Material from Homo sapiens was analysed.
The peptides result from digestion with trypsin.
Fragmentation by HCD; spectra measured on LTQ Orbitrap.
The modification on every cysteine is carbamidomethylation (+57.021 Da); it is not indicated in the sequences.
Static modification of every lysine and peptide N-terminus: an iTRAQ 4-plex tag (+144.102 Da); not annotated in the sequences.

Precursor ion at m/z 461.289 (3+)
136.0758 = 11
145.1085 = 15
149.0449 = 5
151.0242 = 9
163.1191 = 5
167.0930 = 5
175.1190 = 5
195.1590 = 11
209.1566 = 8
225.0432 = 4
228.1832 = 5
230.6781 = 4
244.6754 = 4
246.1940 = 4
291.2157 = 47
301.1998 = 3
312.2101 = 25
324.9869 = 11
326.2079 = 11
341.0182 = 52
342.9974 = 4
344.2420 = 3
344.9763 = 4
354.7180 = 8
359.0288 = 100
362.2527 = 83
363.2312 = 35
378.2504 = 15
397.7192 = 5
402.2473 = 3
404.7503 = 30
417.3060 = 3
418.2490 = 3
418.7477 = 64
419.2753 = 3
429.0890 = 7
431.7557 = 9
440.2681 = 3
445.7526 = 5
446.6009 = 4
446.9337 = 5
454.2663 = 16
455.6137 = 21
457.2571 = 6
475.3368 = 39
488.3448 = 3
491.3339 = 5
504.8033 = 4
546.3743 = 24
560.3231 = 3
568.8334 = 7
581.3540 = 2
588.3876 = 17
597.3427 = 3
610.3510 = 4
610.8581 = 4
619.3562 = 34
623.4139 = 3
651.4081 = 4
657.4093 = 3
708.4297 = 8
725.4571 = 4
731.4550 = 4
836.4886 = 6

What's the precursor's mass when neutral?
A neutral mass of 1380.845 Da follows from (m/z − 1.00728) × 3.

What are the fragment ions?
| m/z | ion |
|---|---|
| 291.22 | y1+ +K |
| 362.25 | y2+ +A |
| 475.34 | y3+ +L |
| 546.37 | y4+ +A |
| 731.46 | y6+ +GQ |
| 417.31 | b1+ +K |
| 209.16 | b1++ |
| 488.34 | b2+ +A |
| 244.68 | b2++ |
| 651.41 | b3+ +Y |
| 326.21 | b3++ |
| 708.43 | b4+ +G |
| 354.72 | b4++ |
| 836.49 | b5+ +Q |
| 418.75 | b5++ |
| 454.27 | b6++ +A |
| 344.24 | y2-H2O+ |
| 657.41 | y5-NH3+ |
| 445.75 | b6-NH3++ |
| 623.41 | a3+ |
| 455.61 | p-NH3+++ |
| 136.08 | immonium Y |
| 145.11 | intact tag |

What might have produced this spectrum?
* KAYGQALAK: confident, 99%

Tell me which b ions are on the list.
b1, b2, b3, b4, b5 and b6.